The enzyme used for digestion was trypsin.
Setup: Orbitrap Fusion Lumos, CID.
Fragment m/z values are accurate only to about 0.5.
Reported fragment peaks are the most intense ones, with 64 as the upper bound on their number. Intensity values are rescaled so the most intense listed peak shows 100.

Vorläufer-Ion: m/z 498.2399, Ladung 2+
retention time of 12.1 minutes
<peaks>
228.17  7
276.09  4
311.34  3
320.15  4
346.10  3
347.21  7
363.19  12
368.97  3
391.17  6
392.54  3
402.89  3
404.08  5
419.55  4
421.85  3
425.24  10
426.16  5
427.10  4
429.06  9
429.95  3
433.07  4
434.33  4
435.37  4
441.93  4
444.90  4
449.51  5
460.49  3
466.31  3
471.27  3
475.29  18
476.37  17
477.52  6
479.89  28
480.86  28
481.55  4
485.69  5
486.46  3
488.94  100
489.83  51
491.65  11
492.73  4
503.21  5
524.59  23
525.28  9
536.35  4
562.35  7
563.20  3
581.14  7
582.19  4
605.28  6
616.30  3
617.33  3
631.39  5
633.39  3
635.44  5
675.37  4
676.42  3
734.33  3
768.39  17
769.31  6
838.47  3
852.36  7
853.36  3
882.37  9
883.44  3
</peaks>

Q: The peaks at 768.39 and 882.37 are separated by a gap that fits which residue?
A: The gap comes to 113.98. The residue that fits is asparagine (N), residue mass 114.04.

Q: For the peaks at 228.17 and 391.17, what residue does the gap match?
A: Observed 163.00, residue mass 163.03, matched to methionine (M) with dioxidation.

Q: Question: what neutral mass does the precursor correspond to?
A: Multiplying (m/z − 1.00728) by 2 gives a neutral mass of 994.465 Da.

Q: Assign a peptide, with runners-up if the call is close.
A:
  LNM(diox)ELSEK, strong

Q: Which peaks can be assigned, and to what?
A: b2 = 228.17, y2 = 276.09, y3 or a3 = 363.19, b3 = 391.17, precursor-H2O^2 = 488.94, b4-NH3 = 503.21, b5-NH3 = 616.30, b5 = 633.39, y6 = 768.39, y6 13C = 769.31, y7 = 882.37, y7 13C = 883.44

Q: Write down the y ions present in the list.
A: y2, y6 and y7.